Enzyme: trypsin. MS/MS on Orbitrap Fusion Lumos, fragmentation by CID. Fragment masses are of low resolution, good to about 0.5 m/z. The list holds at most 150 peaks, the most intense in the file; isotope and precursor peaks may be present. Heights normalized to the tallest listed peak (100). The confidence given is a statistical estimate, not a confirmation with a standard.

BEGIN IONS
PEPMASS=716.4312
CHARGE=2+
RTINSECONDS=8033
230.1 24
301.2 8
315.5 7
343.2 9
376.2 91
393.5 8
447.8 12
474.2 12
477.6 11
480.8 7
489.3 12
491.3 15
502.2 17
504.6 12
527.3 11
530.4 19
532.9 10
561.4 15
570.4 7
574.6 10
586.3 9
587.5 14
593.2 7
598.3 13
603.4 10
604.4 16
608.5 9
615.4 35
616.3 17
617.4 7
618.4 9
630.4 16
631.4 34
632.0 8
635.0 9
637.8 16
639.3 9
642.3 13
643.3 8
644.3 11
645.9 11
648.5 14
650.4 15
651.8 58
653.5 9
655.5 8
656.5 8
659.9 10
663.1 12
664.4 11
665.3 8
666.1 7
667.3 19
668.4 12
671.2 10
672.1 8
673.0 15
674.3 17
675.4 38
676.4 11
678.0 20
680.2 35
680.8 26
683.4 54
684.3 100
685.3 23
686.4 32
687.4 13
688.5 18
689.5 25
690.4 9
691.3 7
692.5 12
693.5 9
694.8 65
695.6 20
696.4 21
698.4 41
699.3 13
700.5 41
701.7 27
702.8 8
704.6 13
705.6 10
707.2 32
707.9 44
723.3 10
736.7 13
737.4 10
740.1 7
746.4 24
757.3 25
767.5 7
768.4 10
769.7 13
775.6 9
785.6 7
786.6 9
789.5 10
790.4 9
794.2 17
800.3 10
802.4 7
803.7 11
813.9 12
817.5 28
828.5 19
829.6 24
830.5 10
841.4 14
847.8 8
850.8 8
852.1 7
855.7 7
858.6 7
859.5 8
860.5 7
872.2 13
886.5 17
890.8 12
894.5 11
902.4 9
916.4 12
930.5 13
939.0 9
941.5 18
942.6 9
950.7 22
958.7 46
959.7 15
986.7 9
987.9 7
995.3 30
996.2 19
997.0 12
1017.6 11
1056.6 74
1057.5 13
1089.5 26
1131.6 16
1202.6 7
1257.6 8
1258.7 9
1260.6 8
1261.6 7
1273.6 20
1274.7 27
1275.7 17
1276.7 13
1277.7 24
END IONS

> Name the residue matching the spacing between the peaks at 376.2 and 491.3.
A residue mass of 115.0, that of aspartate (D), matches the observed gap of 115.1.

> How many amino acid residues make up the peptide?
A total of 10 residues.

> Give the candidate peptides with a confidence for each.
(+229.16)-ANSLAAALDK(+229.16), 99%

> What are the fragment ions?
376.2: y1, 491.3: y2, 604.4: y3, 675.4: y4, 746.4: y5, 817.5: y6, 930.5: y7, 1017.6: y8, 1131.6: y9, 301.2: b1, 502.2: b3, 615.4: b4, 686.4: b5, 828.5: b7, 941.5: b8, 1056.6: b9, 598.3: b4-NH3, 474.2: a3 or y2-NH3, 707.2: parent-H2O++, 616.3: b4 isotope, 676.4: y4 isotope, 687.4: b5 isotope, 942.6: b8 isotope, 1057.5: b9 isotope

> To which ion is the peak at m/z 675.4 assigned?
m/z 675.4: y4, the last 4 residues (ALDK), charge 1+.

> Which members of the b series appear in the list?
b1, b3, b4, b5, b7, b8 and b9.

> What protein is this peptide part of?
Myosin-3 (Myh3, P13541), residues 1436 to 1445.

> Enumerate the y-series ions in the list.
y1, y2, y3, y4, y5, y6, y7, y8 and y9.